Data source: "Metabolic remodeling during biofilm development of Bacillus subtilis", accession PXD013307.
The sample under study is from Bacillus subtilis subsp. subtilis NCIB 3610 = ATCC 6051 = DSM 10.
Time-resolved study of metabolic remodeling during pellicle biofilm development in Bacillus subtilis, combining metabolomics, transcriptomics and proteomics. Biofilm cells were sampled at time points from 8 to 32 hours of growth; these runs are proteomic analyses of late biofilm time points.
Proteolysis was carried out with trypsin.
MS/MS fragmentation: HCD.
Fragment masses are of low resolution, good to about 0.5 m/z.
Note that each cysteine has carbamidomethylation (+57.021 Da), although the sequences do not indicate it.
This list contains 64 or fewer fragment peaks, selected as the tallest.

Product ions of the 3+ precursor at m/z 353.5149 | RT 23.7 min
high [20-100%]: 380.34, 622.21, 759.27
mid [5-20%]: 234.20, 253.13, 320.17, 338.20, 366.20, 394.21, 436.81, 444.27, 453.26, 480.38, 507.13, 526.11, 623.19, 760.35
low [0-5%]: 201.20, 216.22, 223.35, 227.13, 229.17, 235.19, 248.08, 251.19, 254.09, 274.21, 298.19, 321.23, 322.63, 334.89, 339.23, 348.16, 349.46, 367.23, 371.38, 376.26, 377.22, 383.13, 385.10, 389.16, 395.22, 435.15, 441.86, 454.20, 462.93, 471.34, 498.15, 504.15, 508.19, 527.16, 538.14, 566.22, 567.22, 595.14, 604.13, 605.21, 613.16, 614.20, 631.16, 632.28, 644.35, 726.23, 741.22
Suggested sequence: VSIHDICSK
How sure: confident
Monoisotopic mass: 1057.5226 Da | Mass error: +0.2 ppm | Intensity explained: 61% | Bonds covered: 7 of 8 | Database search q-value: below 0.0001 | Protein match: Uncharacterized protein YxbA (yxbA, P46325) | Protein's organism: Bacillus subtilis
Fragment ions:
234.20: y2
394.21: y3
507.13: y4
622.21: y5
759.27: y6
380.34: y6^2
436.81: y7^2
480.38: y8^2
395.22: y3 isotope
508.19: y4 isotope
623.19: y5 isotope
760.35: y6 isotope